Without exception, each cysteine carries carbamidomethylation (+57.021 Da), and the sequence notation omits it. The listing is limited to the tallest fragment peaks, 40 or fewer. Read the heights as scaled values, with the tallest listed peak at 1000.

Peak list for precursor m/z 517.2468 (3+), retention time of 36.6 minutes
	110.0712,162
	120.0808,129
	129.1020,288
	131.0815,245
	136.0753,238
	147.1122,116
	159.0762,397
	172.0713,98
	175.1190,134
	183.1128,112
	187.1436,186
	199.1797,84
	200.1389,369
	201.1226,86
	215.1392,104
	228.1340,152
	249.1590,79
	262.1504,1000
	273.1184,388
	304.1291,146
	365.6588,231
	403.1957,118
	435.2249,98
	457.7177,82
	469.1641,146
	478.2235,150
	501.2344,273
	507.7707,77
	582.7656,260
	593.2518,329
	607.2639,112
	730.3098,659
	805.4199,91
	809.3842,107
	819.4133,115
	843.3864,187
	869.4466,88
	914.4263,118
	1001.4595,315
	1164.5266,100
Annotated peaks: 175.1190 (y1), 262.1504 (y2), 478.2235 (y4), 593.2518 (y5), 730.3098 (y6), 365.6588 (y6++), 843.3864 (y7), 914.4263 (y8), 457.7177 (y8++), 1001.4595 (y9), 501.2344 (y9++), 1164.5266 (y10), 582.7656 (y10++), 159.0762 (b2), 273.1184 (b3), 131.0815 (a2), 172.0713 (GN internal), 200.1389 (NL-CO internal), 228.1340 (NL internal), 435.2249 (LYSA internal), 469.1641 (HDTD internal), 110.0712 (imm H), 136.0753 (imm Y)
Proposed sequence: TGNLYSAIHDTDSR
Probability correct: 99%
Other contenders: none close
Modifications: none
Molecular formula: C64H100N20O25
Calculated mass: 1548.7168 Da
Matched intensity: 75%
Cleavages seen: 11 of 13
Precursor neutral mass: 1548.719 Da
Residues the ladder does not order: T1-G2, T11-D12

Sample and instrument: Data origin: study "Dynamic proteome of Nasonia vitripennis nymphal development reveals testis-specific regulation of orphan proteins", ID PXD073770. The sample under study is from Nasonia vitripennis. Digestion was done with trypsin. The peptides were measured on Q Exactive HF.